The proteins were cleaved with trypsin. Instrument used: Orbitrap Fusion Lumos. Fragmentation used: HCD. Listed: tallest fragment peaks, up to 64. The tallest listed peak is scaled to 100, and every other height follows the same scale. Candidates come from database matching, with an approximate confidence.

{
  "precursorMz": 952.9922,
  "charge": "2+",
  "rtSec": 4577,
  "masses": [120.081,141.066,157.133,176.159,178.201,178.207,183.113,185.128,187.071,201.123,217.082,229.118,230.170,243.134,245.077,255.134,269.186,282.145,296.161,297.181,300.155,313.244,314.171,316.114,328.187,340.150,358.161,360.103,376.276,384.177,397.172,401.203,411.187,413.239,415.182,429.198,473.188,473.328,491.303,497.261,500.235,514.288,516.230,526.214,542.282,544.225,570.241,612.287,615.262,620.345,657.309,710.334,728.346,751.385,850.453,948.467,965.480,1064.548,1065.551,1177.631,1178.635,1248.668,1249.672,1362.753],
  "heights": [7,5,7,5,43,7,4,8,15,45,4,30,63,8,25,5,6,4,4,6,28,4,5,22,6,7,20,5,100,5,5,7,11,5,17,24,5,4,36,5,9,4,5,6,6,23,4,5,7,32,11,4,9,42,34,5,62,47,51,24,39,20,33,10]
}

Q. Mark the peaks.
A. 157.13 = internal LA-CO | 185.13 = internal LA | 187.07 = internal AD | 201.12 = a2 | 217.08 = internal DE-CO | 229.12 = b2 | 230.17 = tag ion | 243.13 = internal EL | 245.08 = internal DE | 282.15 = b3-H2O | 296.16 = internal ELA-H2O | 300.16 = b3 | 314.17 = internal ELA | 316.11 = internal ADE | 328.19 = internal LVD | 340.15 = internal DEL-H2O | 358.16 = internal DEL | 376.28 = y1 | 397.17 = b4-H2O | 415.18 = b4 | 429.20 = internal LADE | 491.30 = y2 | 516.23 = a5 | 526.21 = b5-H2O | 544.23 = b5 | 620.35 = y3 | 657.31 = b6 | 710.33 = b7-H2O | 728.35 = b7 | 751.39 = y4 | 850.45 = y5 | 965.48 = y6 | 1064.55 = y7 | 1065.55 = y7 isotope | 1177.63 = y8 | 1248.67 = y9

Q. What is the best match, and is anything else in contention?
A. DLADELALVDVMEDK[TMT6plex]
Posterior probability: 99%

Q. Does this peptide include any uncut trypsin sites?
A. No missed sites.

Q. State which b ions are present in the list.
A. b2, b3, b4, b5, b6 and b7.

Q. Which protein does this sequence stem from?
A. L-lactate dehydrogenase A chain (Ldha, P06151), residues 43 to 57.